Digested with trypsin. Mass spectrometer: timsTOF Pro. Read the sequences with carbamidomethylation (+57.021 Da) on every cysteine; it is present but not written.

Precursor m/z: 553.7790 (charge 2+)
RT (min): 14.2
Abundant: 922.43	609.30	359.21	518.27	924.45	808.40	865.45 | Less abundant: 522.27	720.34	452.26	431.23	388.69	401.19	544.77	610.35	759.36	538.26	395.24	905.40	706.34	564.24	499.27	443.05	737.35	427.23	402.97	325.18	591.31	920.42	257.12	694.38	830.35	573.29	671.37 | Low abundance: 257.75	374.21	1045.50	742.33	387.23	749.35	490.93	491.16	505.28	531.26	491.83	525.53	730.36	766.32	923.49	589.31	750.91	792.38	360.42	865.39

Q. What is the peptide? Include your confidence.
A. ALGGAQSYPSR, probability 99%

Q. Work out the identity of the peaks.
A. 359.21 y3, 522.27 y4, 609.30 y5, 737.35 y6, 808.40 y7, 922.43 y9, 518.27 y10^2+, 720.34 y6-17, 905.40 y9-17, 730.36 b8-18, 544.77 parent-18^2+

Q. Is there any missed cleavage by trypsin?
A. None present.